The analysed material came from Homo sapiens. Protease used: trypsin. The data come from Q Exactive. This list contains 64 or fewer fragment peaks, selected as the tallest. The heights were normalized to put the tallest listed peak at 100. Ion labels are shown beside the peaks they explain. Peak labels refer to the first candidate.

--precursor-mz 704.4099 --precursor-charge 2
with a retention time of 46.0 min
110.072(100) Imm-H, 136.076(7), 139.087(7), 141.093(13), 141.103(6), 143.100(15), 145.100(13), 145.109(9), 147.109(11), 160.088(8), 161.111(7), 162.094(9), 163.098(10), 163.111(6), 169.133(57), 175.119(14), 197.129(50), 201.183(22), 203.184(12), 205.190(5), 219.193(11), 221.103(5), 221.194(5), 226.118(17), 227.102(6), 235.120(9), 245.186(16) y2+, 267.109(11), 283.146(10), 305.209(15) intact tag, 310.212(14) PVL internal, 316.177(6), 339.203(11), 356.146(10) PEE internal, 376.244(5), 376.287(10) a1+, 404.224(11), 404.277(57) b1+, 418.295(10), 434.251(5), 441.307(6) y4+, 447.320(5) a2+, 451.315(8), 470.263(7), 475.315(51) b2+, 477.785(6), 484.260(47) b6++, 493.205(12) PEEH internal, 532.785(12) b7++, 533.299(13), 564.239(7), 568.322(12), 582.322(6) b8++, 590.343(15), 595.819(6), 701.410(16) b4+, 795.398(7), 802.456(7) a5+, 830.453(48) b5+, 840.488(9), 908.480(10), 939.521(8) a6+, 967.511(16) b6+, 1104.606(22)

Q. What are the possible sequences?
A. (+304.21)-VAPEEHPVLL (confidence 99%)

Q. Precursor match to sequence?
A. The m/z should be 704.4111 in theory, so the error is -1.7 ppm.